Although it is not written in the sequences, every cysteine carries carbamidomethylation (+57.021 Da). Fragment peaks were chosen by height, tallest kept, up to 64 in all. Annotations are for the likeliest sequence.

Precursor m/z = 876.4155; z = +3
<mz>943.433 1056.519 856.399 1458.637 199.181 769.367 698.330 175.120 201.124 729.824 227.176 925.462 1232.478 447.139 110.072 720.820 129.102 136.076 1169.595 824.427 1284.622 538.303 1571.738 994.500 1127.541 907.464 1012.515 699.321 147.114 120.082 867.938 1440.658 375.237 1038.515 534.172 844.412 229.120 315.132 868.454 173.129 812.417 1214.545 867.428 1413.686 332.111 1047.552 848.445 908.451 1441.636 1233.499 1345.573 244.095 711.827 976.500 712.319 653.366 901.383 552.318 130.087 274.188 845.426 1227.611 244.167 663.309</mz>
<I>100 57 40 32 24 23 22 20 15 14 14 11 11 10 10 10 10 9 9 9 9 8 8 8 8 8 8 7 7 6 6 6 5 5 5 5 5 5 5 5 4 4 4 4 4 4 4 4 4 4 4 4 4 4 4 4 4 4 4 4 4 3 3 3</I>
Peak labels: {"175.120": "y1", "274.188": "y2", "375.237": "y3", "538.303": "y4", "698.330": "y5", "769.367": "y6", "856.399": "y7", "943.433": "y8", "1056.519": "y9", "1169.595": "y10", "1284.622": "y11", "1413.686": "y12", "227.176": "b2", "552.318": "b5", "653.366": "b6", "824.427": "b8", "925.462": "b9", "1012.515": "b10", "1127.541": "b11", "1458.637": "b14", "729.824": "b14²⁺", "1571.738": "b15", "1038.515": "y9-H2O", "907.464": "b9-H2O", "908.451": "b9-NH3", "994.500": "b10-H2O", "663.309": "b13-H2O²⁺", "1441.636": "b14-NH3", "720.820": "b14-H2O²⁺", "199.181": "a2", "173.129": "internal LS-CO", "201.124": "internal LS", "229.120": "internal DI", "332.111": "internal N(+0.98)SE", "447.139": "internal N(+0.98)SED", "110.072": "imm(H)", "136.076": "imm(Y)"}
Candidates, best first:
1. LLTSHTGNTSN(+0.98)SEDILSSACYTVR, almost certain
Mods: deamidation on N11; Error: +2.5 ppm; Explained intensity: 80%; Bond coverage: 19 of 23; Precursor neutral mass: 2626.225 Da; Order taken from the database: T3-H5, G7-N8

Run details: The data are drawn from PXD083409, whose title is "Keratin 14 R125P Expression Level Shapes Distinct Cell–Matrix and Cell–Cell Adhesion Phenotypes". The sample comes from Homo sapiens. Conditions of this sample: material: integrin adhesion complexes from keratinocytes; time: 72 h culture; extract: DTBP-crosslinked integrin adhesion complex isolation, in-gel trypsin digestion. Protein cleavage by trypsin. Measured on Q Exactive HF.